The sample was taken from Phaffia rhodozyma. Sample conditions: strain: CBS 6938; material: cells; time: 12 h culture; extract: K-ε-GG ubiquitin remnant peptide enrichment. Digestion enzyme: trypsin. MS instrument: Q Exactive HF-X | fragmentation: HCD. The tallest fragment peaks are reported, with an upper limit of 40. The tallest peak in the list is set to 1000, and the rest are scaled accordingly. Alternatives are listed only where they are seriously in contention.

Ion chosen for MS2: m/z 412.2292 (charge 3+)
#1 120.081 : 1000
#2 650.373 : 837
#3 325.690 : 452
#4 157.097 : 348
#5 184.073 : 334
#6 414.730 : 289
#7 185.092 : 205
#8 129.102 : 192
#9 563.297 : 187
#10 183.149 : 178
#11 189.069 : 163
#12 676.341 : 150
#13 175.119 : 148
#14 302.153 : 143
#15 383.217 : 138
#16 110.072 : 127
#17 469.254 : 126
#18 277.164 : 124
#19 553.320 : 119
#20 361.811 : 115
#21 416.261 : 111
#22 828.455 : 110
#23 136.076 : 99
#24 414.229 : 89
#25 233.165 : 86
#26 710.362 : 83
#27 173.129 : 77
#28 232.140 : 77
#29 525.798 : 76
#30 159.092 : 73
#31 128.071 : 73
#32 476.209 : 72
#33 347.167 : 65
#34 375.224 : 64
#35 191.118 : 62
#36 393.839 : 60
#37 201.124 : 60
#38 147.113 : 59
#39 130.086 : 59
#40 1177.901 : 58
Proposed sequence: SPLGMVPHQLR
Confidence: 0.99
Runners-up: none in contention
Chemical formula: C54H91N17O14S
Explained intensity: 44%
Bond coverage: 8 of 10
Source protein: Ubiquitin-like modifier-activating enzyme ATG7 (A0A0F7SSC5)
Protein positions: 603-613
Observed mass: 1233.666 Da
Peaks accounted for: 110.072 imm. H | 157.097 a(2) | 175.119 y(1) | 185.092 b(2) | 277.164 y(4)++ | 302.153 int(LGM) | 325.690 y(5)++ | 375.224 y(6)++ | 383.217 y(10)+++ | 416.261 y(3) | 469.254 y(8)++ | 525.798 y(9)++ | 553.320 y(4) | 650.373 y(5)